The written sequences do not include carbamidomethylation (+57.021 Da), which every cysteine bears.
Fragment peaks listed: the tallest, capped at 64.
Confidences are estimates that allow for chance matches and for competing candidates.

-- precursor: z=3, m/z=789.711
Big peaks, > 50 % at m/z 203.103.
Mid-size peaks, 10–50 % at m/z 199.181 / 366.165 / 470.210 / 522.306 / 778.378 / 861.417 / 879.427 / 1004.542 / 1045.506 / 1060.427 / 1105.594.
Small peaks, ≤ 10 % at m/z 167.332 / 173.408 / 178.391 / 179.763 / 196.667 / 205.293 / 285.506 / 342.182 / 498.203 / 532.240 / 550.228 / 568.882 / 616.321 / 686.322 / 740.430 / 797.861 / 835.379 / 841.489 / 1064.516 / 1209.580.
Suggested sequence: LLPPFATTYTPSYSGAGGGYYPS
Chance of being right: 0.90
Modifications: none | Calculated mass: 2366.1107 Da | Share of listed intensity explained: 46% | Backbone bonds with an ion: 6 of 22 | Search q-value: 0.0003 | Protein: cytochrome-c oxidase (ctaC2, A0A0D8FR91) | Organism: Ferrimicrobium acidiphilum | Cleavage: one end was not made by the enzyme | Order not shown by the fragments: L1-T7, P11-Y20, P22-S23
Ion assignments:
a2	199.18
y2	203.10
internal-PPF	342.18
y3	366.17
b7	740.43
b8	841.49
b9	1004.54
y11-18	1060.43
b10	1105.59

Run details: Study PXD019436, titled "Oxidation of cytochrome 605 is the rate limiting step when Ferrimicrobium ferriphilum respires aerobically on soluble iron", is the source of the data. Taxonomy: Ferrimicrobium acidiphilum DSM 19497. Sample conditions: strain: DSM 19497; material: cells. The enzyme used for digestion was trypsin. The mass spectrometer used was Orbitrap Fusion, with HCD as the fragmentation method.